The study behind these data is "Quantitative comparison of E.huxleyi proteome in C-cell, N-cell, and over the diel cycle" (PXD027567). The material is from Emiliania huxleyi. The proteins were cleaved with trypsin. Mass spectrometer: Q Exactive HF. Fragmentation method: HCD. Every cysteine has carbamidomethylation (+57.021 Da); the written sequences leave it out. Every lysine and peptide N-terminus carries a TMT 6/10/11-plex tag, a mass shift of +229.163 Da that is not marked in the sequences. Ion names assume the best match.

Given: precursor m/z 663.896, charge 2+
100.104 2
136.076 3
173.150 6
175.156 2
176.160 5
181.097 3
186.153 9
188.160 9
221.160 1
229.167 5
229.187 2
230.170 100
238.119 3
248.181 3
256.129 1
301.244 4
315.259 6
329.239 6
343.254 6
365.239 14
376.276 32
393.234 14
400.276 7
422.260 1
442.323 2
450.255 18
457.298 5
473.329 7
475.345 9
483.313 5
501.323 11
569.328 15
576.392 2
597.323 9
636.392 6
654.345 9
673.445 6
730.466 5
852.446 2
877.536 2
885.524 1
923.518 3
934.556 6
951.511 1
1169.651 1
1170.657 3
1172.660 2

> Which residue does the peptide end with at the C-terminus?
Lysine (K).

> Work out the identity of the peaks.
mz,ion
136.08,imm. Y
230.17,cleaved tag
238.12,internal-GPT-H2O
256.13,internal-GPT
365.24,a1
376.28,y1
393.23,b1
422.26,a2
450.26,b2
475.35,y2
569.33,a3
576.39,y3
597.32,b3
654.35,b4
673.45,y4
730.47,y5
852.45,b6
877.54,y6
923.52,a7
934.56,y7
951.51,b7

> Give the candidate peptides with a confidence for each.
YGFGPTVK - almost certain

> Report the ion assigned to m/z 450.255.
m/z 450.255 is identified as b2, representing the first 2 residues (YG), charge 1+.

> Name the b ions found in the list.
b1, b2, b3, b4, b6 and b7.